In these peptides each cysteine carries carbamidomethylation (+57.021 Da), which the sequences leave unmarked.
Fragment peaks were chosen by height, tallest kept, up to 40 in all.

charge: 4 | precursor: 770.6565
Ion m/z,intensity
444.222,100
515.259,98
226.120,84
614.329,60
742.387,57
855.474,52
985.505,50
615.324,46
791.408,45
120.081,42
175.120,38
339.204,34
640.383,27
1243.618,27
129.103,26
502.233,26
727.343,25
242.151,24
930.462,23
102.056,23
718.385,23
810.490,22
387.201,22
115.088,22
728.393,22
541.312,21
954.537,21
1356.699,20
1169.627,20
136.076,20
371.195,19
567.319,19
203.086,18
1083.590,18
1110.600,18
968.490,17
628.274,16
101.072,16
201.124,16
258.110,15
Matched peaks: 175.120 [y1 +R]; 387.201 [y3 +PD]; 444.222 [y4 +G]; 515.259 [y5 +A]; 614.329 [y6 +V]; 742.387 [y7 +Q]; 855.474 [y8 +L]; 954.537 [y9 +V]; 1083.590 [y10 +E]; 1243.618 [y11 +C]; 1356.699 [y12 +L]; 791.408 [y14++ +PQ]; 203.086 [b2 +MA]; 502.233 [b5 +LDA]; 615.324 [b6 +L]; 985.505 [b9 +LQE]; 1169.627 [b11 +IA]; 968.490 [b9-NH3]; 201.124 [int. LS]; 226.120 [int. PQ]; 242.151 [int. LQ]; 258.110 [int. QE]; 339.204 [int. PQL]; 371.195 [int. LQE]; 628.274 [int. PQLCE]; 727.343 [int. PQLCEV]; 101.072 [Imm-Q]; 102.056 [Imm-E]
Proposed peptides:
#1 MALDALLQEIALSEPQLCEVLQVAGPDR, 99%
Mass error: +7.8 ppm; Taxon: Homo sapiens; Measured neutral mass: 3078.597 Da; Residues whose order the peaks leave open: M1-A2, L3-A5, L7-E9, I10-A11, L12-E14, P15-Q16, P26-D27

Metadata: The material is from Homo sapiens. Enzyme: trypsin. Fragmentation type: HCD.